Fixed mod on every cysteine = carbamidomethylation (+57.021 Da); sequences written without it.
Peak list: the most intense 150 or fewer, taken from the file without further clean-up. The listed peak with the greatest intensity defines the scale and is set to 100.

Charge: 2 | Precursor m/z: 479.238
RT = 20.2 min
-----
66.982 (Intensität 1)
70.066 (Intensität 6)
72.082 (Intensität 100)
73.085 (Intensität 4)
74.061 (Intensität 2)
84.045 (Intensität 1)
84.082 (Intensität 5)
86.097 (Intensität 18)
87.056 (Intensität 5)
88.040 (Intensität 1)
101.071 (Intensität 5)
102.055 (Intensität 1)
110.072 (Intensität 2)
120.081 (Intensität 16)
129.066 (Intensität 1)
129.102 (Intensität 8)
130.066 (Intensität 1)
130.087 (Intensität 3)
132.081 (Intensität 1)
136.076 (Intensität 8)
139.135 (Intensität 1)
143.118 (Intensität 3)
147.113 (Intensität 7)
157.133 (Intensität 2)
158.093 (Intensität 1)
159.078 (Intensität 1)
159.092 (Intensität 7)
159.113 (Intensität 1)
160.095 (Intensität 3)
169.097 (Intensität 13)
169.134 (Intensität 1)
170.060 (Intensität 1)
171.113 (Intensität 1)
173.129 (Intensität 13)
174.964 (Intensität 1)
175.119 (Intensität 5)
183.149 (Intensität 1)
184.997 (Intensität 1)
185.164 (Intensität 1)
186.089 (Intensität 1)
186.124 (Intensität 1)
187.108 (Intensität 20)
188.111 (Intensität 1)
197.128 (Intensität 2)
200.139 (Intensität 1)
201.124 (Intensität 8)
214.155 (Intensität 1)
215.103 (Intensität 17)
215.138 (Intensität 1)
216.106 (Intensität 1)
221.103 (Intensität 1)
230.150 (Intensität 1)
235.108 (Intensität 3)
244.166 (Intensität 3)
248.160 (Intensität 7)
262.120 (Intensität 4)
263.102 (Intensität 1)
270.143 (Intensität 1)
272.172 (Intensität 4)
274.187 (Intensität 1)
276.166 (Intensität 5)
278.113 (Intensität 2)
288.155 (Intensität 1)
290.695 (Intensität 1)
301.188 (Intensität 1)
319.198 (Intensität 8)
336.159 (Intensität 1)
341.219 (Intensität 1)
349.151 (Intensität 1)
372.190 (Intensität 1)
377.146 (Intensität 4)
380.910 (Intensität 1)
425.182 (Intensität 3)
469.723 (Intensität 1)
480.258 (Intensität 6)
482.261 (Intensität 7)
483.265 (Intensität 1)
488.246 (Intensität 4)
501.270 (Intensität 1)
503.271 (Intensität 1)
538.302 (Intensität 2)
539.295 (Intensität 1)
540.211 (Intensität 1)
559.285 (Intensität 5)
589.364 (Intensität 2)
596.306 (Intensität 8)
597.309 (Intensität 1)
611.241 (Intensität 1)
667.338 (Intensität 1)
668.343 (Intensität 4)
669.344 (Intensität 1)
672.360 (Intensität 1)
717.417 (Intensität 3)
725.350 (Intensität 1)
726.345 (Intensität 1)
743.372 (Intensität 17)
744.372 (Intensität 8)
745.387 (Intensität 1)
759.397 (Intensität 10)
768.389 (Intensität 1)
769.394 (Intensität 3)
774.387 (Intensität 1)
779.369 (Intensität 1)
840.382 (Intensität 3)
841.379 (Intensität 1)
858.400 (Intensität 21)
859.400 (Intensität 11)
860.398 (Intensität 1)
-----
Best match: VDFNYATK
Conf.: firm
Next best: n/a
Matched intensity: 65%
Backbone bonds with an ion: 7 of 7
Source protein: Ataxin-2-like protein (ATXN2L, Q8WWM7)
Taxon: Homo sapiens
Measured neutral mass: 956.461 Da
Order not fixed by the main ion series: none
Fragment ions: 72.08 (V immonium), 73.09 (V immonium iso1), 74.06 (T immonium), 84.08 (K-NH3 immonium), 87.06 (N immonium), 88.04 (D immonium), 120.08 (F immonium), 129.10 (y1-H2O), 130.09 (y1-NH3), 136.08 (Y immonium), 147.11 (y1), 187.11 (a2), 188.11 (a2 iso1), 215.10 (b2), 216.11 (b2 iso1), 230.15 (y2-H2O), 235.11 (int YA), 248.16 (y2), 262.12 (int FN), 263.10 (int DF), 278.11 (int NY), 301.19 (y3-H2O), 319.20 (y3), 336.16 (int YAT), 349.15 (int NYA), 372.19 (y6^2), 377.15 (int DFN), 425.18 (int FNY), 482.26 (y4), 483.27 (y4 iso1), 540.21 (int DFNY), 596.31 (y5), 597.31 (y5 iso1), 726.35 (y6-NH3), 743.37 (y6), 744.37 (y6 iso1), 840.38 (y7-H2O), 841.38 (y7-H2O iso1), 858.40 (y7), 859.40 (y7 iso1), 860.40 (y7 iso2)

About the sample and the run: Organism: Homo sapiens. The sample: run type: fraction series; strain: Hep3B; material: cells; health: hepatocellular carcinoma; method: Q Exactive, data-dependent LC-MS/MS; fraction: fraction 1. Fragmentation = HCD.